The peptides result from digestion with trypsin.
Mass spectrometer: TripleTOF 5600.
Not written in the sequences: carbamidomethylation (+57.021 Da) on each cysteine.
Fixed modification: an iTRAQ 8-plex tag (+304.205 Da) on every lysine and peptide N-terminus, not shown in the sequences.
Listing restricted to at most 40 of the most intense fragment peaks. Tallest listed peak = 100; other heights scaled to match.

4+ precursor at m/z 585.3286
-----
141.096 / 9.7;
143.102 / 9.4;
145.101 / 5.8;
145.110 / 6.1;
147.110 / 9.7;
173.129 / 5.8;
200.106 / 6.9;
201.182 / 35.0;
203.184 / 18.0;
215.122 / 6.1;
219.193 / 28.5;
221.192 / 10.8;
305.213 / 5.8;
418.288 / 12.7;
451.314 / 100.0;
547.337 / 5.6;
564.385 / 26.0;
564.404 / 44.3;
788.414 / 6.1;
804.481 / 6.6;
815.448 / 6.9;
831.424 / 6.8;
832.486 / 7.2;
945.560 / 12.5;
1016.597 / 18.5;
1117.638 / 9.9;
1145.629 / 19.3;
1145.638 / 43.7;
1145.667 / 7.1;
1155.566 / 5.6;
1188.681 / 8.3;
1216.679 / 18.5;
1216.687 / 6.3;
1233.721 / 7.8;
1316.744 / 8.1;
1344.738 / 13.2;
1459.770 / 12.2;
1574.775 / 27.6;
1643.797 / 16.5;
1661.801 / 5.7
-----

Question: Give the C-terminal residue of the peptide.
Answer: The residue is lysine (K).

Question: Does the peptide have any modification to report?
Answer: No modification to report.

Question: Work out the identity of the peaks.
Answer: y1 (451.314); y2 (564.404); b2 (547.337); b4 (832.486); b5 (945.560); b6 (1016.597); b7 (1145.638); b8 (1216.687); b9 (1344.738); b10 (1459.770); b11 (1574.775); b12 (1661.801); b12^2 (831.424); b4-17 (815.448); b12-18 (1643.797); a4 (804.481); a8 (1188.681); a9 (1316.744); whole tag (305.213)

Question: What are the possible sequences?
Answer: IERELAEAQDDSILK [confident, 99%]

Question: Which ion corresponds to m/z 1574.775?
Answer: mz=1574.775; ion=b11; description=the first 11 residues (IERELAEAQDD), charge 1+